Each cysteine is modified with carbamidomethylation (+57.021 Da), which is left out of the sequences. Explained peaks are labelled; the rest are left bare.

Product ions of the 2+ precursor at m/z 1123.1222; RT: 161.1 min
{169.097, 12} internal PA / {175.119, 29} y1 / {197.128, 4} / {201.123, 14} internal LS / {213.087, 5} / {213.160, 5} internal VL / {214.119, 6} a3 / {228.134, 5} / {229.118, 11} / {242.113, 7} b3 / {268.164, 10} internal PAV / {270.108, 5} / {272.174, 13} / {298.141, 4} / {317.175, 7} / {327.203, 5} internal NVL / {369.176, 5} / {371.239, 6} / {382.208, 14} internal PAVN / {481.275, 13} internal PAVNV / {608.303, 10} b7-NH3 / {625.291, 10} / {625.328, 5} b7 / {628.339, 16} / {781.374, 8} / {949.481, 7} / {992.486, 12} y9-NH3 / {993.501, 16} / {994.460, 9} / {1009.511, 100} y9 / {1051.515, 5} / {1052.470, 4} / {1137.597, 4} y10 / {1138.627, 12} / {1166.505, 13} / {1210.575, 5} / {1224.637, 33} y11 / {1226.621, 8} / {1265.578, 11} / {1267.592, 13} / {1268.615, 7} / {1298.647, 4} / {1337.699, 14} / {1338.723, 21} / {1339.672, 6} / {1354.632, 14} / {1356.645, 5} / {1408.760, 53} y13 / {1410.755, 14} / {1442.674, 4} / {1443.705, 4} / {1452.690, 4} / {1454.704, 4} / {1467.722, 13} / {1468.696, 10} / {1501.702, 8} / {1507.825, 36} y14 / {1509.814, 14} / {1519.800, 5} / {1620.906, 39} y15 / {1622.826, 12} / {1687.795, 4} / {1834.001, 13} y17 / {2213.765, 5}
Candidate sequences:
  GSPAVNVLVALSKPPYGLYSGR: 0.90
Calculated mass: 2244.2267 Da
Mass error: +1.4 ppm
Matched intensity: 53%
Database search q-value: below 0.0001
Protein: Translocon-associated protein subunit alpha (c7393_g1_i1, A0A146MID7)
Measured neutral mass: 2244.230 Da

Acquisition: Species of origin: Schistosoma mansoni. Sample conditions: material: male posterior third (back end); time: adult, 45 days after mouse infection; sex: male. The peptides result from digestion with trypsin.